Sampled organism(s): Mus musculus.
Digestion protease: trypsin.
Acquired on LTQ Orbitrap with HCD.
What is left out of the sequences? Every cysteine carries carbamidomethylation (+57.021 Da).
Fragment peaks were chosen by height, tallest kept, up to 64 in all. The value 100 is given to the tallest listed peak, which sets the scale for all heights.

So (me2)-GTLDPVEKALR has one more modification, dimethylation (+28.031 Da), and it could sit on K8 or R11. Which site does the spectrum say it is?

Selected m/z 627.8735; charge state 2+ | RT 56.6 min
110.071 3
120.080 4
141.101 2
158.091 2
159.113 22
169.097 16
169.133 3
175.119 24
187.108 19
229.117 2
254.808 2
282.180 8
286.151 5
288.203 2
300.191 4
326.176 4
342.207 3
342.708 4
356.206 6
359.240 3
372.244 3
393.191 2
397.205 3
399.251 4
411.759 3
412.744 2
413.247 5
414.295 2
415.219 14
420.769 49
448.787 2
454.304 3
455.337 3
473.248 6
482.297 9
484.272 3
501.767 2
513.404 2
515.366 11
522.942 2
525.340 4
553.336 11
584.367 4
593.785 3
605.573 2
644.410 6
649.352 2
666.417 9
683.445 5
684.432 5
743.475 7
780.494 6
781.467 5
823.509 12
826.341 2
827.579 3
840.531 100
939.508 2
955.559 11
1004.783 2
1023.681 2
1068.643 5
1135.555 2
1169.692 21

The location is K8: (me2)-GTLDPVEK(me2)ALR. K8, not R11, is consistent with y1 at 175.119, y3 at 359.240 and b9^2+ at 484.272.

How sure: probable, 90%
Peak identities:
- 158.091: y1-NH3
- 159.113: a2
- 169.097: b2-H2O
- 175.119: y1
- 187.108: b2
- 229.117: internal-LD
- 282.180: b3-H2O
- 288.203: y2
- 300.191: b3
- 359.240: y3
- 372.244: y6^2+
- 397.205: b4-H2O
- 415.219: b4
- 420.769: y7^2+
- 482.297: internal-PVEK(me2)
- 484.272: b9^2+
- 515.366: y4
- 553.336: internal-PVEK(me2)A
- 644.410: y5
- 666.417: internal-PVEK(me2)AL
- 743.475: y6
- 823.509: y7-NH3
- 840.531: y7
- 955.559: y8
- 1068.643: y9
- 1169.692: y10